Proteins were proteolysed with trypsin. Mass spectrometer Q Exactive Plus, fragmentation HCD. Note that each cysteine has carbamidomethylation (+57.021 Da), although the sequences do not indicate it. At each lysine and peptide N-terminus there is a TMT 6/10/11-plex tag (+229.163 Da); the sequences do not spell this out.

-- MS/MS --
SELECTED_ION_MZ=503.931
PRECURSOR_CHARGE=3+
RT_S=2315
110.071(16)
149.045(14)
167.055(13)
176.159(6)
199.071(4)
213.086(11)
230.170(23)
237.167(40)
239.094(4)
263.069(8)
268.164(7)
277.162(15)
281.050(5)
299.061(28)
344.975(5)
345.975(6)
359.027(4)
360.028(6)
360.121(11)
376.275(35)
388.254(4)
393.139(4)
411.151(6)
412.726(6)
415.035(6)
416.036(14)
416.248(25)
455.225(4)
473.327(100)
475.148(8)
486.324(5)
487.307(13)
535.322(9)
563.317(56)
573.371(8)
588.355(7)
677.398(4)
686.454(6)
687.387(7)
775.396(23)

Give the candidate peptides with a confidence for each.
WFPDM[Oxidation]DPK
Confidence in the match: confident

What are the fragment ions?
213.086 internal-PD, 230.170 cleaved tag, 237.167 y2²⁺, 263.069 internal-DM[Oxidation], 360.121 internal-PDM[Oxidation], 376.275 y1, 388.254 a1, 416.248 b1, 473.327 y2, 475.148 internal-PDM[Oxidation]D, 535.322 a2, 563.317 b2, 588.355 y3, 775.396 b4

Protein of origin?
Arylsulfatase (E8L03_07205, A0ABX6NNJ0), residues 168 to 175 (not unique: other genes encoding it, 1).

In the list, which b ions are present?
b1, b2 and b4.